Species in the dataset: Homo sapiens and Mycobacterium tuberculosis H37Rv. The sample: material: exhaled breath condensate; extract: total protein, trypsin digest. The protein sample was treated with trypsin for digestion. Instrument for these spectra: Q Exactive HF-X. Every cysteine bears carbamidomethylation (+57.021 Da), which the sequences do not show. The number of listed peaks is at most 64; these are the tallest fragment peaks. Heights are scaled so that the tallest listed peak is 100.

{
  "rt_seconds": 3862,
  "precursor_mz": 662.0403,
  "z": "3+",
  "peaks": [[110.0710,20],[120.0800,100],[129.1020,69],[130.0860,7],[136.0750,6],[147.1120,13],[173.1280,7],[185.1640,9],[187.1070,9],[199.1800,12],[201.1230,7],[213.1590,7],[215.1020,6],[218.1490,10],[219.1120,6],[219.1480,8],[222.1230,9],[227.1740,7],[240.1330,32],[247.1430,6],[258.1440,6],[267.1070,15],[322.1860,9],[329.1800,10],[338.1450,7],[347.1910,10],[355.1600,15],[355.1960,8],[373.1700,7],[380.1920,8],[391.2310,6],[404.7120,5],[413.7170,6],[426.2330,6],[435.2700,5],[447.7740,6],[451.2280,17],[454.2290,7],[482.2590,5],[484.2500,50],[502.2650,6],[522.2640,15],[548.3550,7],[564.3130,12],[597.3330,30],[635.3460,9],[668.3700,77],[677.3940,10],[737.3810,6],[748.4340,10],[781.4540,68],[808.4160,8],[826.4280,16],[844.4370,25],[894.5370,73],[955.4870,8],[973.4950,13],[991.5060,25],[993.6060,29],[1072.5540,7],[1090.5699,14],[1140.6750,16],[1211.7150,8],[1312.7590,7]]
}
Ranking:
1) EKDVSLTAFVLIALHEAK 99%
Mods: none
Chemical formula: C91H150N22O27
Calculated monoisotopic mass: 1983.1041 Da
Mass error: -2.5 ppm
Intensity explained: 88%
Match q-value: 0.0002
Protein's organism: Bos taurus
Neutral mass: 1983.099 Da
Residues the ladder does not order: E1-K2, V4-L6
Marked peaks: 110.0710: immonium H, 120.0800: immonium F, 129.1020: y1-H2O, 130.0860: y1-NH3, 147.1120: y1, 185.1640: internal VL-CO, 187.1070: internal VS, 199.1800: internal LI-CO, 201.1230: y2-NH3, 213.1590: internal VL, 215.1020: internal DV, 218.1490: y2, 219.1120: internal AF, 219.1480: internal FV-CO, 227.1740: internal LI, 240.1330: b2-H2O, 247.1430: internal FV, 258.1440: b2, 267.1070: internal HE, 322.1860: internal ALH, 329.1800: y3-H2O, 338.1450: internal HEA, 347.1910: y3, 355.1600: b3-H2O, 373.1700: b3, 380.1920: internal LHE, 391.2310: y7++, 413.7170: b8-H2O++, 435.2700: internal IALH, 447.7740: y8++, 451.2280: internal ALHE, 454.2290: b4-H2O, 484.2500: y4, 597.3330: y5, 668.3700: y6, 748.4340: y14-NH3++, 781.4540: y7, 826.4280: b8-H2O, 844.4370: b8, 894.5370: y8, 973.4950: b9-H2O, 991.5060: b9, 993.6060: y9, 1072.5540: b10-H2O, 1090.5699: b10, 1140.6750: y10, 1211.7150: y11, 1312.7590: y12